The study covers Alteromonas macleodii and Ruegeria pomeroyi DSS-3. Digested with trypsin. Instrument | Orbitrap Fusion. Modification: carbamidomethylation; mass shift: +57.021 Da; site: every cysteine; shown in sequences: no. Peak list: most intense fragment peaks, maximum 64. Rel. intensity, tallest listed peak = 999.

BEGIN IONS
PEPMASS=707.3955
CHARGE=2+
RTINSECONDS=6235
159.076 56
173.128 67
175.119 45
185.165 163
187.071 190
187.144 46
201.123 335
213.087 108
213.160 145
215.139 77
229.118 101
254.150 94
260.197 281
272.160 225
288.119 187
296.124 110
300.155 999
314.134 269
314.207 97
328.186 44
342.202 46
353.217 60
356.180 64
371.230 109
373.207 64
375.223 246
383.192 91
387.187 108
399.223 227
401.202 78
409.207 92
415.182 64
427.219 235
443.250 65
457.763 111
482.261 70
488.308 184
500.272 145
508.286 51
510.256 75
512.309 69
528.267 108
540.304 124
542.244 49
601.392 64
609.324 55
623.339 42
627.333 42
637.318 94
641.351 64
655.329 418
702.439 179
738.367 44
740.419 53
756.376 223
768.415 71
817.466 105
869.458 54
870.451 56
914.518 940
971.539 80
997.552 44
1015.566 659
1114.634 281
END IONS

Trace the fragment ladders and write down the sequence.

From precursor m/z 707.3955 and charge 2+, the neutral mass comes to 1412.776 Da.

Here is the y series, read from the C-terminus and starting from water plus a proton (19.018):
y2 260.197: +241.179 = a gap that could be K + L/I
y3 375.223: +115.026 = D
y4 488.308: +113.085 = L/I
y5 601.392: +113.084 = L/I
y6 702.439: +101.047 = T
y7 817.466: +115.027 = D
y8 914.518: +97.052 = P
y9 1015.566: +101.048 = T
y10 1114.634: +99.068 = V
From the final y ion to the whole peptide (MH+): 299.15 = a gap that could be L/I + W

The b series is read from the N-terminus and starts from a proton (1.007):
b(n) 187.071: +186.064 = a gap that could be W, or A + D, or E + G
b(n) 300.155: +113.084 = L/I
b(n) 399.223: +99.068 = V
b(n) 500.272: +101.049 = T

From these steps alone: [186.064]LVTPDTLLD[241.179]. Any L could be I.

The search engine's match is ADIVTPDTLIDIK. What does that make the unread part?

186.064: AD, 186.064 by calculation
241.179: IK, 241.179 by calculation
Its calculated mass is 1412.776 Da, and the precursor gives 1412.776.

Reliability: near certain, 99%
Ion assignments: 159.076 [a2]; 173.128 [VT-CO internal]; 185.165 [IV-CO internal]; 187.071 [b2]; 187.144 [TL-CO internal]; 201.123 [VT internal]; 213.087 [PD internal]; 213.160 [IV internal]; 215.139 [TL internal]; 229.118 [DI internal]; 260.197 [y2]; 272.160 [a3]; 296.124 [TPD-H2O internal]; 300.155 [b3]; 314.134 [TPD internal]; 314.207 [IVT internal]; 328.186 [DIV internal]; 342.202 [LID internal]; 371.230 [a4]; 375.223 [y3]; 399.223 [b4]; 415.182 [TPDT internal]; 427.219 [PDTL internal]; 443.250 [DTLI internal]; 457.763 [y8++]; 482.261 [b5-H2O]; 488.308 [y4]; 500.272 [b5]; 508.286 [y9++]; 540.304 [PDTLI internal]; 601.392 [y5]; 655.329 [PDTLID internal]; 702.439 [y6]; 817.466 [y7]; 914.518 [y8]; 997.552 [y9-H2O]; 1015.566 [y9]; 1114.634 [y10]